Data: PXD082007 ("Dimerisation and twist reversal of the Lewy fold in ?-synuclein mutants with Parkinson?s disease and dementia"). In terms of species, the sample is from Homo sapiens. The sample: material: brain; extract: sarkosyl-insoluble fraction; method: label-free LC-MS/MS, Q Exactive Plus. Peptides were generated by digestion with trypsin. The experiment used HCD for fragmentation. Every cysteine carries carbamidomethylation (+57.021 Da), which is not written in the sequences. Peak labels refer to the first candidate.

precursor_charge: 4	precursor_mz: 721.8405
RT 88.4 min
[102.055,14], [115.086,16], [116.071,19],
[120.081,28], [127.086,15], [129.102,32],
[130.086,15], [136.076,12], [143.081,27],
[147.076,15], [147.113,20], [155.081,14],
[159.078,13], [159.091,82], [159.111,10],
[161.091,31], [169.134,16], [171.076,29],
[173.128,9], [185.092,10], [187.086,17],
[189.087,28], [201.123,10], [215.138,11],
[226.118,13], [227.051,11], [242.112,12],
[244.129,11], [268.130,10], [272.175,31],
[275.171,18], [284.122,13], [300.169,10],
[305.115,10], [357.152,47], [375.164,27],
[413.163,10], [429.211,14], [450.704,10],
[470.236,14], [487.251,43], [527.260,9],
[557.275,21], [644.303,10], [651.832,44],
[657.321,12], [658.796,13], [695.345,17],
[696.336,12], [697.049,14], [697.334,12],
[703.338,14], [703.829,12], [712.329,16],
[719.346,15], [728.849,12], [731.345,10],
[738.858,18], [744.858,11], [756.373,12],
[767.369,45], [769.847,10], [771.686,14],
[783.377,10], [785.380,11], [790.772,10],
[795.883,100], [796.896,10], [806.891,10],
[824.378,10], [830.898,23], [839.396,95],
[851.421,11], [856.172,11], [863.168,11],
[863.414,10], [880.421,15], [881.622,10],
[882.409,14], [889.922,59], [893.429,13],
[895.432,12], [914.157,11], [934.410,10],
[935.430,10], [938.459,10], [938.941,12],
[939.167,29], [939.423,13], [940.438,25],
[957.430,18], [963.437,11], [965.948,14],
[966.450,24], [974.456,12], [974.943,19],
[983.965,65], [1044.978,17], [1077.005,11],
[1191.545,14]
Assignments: 147.113 [y1 +K], 275.171 [y3 +AG], 487.251 [y5 +PD], 244.129 [y5++], 651.832 [y13++], 695.345 [y14++ +S], 738.858 [y15++ +S], 767.369 [y16++ +G], 795.883 [y17++ +G], 839.396 [y18++ +S], 889.922 [y19++ +T], 940.438 [y20++ +T], 983.965 [y21++ +S], 1077.005 [y23++ +SV], 189.087 [b2 +ST], 375.164 [b3 +W], 129.102 [y1-H2O], 130.086 [y1-NH3], 187.086 [y4-NH3++], 703.338 [y7-H2O], 830.898 [y18-NH3++], 974.943 [y21-H2O++], 171.076 [b2-H2O], 357.152 [b3-H2O], 470.236 [b4-H2O], 161.091 [a2], 127.086 [PG-CO internal], 155.081 [PG internal], 185.092 [SP internal], 242.112 [SPG internal], 272.175 [WL-CO internal], 284.122 [PDA internal], 300.169 [WL internal], 429.211 [WLE internal], 102.055 [E immonium], 159.091 [W immonium]
Putative peptide: STWLEDSVSTTSGGSSPGPSRSPHPDAGK
Confidence: high
Mods: none
Molecular formula: C120H186N36O47
Calculated monoisotopic mass: 2883.3271 Da
Intensity explained: 56%
Source protein: Rap1 GTPase-activating protein 1 (RAP1GAP, P47736)
Protein positions: 610-638
Measured neutral mass: 2883.333 Da
Termini: one end was not made by the enzyme
Order not fixed by the main ion series: S1-T2, L4-D6, S7-V8, P17-H24, P25-D26, A27-G28